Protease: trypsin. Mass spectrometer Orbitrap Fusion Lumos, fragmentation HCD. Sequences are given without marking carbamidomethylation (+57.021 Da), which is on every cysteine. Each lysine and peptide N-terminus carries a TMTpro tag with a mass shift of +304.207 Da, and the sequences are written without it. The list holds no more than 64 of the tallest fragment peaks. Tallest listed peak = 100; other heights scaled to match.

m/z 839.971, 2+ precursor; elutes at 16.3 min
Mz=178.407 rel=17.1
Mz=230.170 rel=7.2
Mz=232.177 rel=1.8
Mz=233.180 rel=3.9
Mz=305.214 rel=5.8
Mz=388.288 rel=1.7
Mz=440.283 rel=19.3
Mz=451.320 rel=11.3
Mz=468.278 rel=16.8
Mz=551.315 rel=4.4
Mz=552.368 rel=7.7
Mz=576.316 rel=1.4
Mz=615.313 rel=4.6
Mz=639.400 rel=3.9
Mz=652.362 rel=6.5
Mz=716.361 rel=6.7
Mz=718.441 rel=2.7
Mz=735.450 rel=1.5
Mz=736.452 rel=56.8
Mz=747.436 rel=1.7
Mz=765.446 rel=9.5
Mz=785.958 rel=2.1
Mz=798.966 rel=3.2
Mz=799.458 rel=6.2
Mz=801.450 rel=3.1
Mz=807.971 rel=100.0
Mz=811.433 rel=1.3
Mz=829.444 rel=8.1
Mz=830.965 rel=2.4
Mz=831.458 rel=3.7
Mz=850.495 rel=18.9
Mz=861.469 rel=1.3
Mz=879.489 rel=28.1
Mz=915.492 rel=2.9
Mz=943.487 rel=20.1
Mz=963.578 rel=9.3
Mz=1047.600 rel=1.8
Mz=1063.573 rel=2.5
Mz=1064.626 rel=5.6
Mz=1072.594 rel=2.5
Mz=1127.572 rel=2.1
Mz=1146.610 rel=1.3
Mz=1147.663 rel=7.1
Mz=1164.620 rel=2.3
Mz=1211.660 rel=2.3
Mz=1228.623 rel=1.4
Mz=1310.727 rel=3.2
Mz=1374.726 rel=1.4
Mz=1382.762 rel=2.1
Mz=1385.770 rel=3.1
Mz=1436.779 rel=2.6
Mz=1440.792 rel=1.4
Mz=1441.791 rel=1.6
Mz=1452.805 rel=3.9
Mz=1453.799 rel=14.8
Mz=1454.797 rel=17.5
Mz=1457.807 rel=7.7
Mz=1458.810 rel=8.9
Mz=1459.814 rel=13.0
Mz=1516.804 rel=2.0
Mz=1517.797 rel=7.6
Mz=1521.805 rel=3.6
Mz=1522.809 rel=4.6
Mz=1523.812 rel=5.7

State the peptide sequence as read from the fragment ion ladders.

Precursor m/z 839.971, charge 2+, neutral mass 1677.927 Da.

The y-ion series, read from the C-terminus, with a start of 19.018 (water plus a proton):
y1 451.320: +432.302 = K(+304.21)
y2 552.368: +101.048 = T
y3 639.400: +87.032 = S
y4 736.452: +97.052 = P
y5 850.495: +114.043 = N
y6 963.578: +113.083 = L/I
y7 1064.626: +101.048 = T
y8 1211.660: +147.034 = M(+15.99)
Beyond the last y ion, up to the whole peptide (MH+): 467.27 = Y with the terminal +304.21

Take a proton (1.007) as the start and read the b series from the N-terminus:
b1 468.278: +467.271 = Y with the terminal +304.21
b2 615.313: +147.035 = M(+15.99)
b3 716.361: +101.048 = T
b4 829.444: +113.083 = L/I
b5 943.487: +114.043 = N
b7 1127.572: +184.085 = possibly P + S
b8 1228.623: +101.051 = T
Delta (MH+ - H2O - last b): 432.30 = K(+304.21)

The spectrum matches YM[Oxidation]TLNPSTK, whose calculated mass is 1677.926 Da. The masses do not tell L from I, so that choice is not read from the ladders.

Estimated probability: 99%
What each peak is: 305.214 whole tag | 440.283 a1 | 451.320 y1 | 468.278 b1 | 551.315 b2-CH4SO | 552.368 y2 | 615.313 b2 | 639.400 y3 | 652.362 b3-CH4SO | 716.361 b3 | 718.441 y4-H2O | 736.452 y4 | 765.446 b4-CH4SO | 801.450 a4 | 807.971 precursor-CH4SO^2+ | 811.433 b4-H2O | 829.444 b4 | 830.965 precursor-H2O^2+ | 831.458 precursor-NH3^2+ | 850.495 y5 | 879.489 b5-CH4SO | 915.492 a5 | 943.487 b5 | 963.578 y6 | 1047.600 y7-NH3 | 1063.573 b7-CH4SO | 1064.626 y7 | 1127.572 b7 | 1147.663 y8-CH4SO | 1164.620 b8-CH4SO | 1211.660 y8 | 1228.623 b8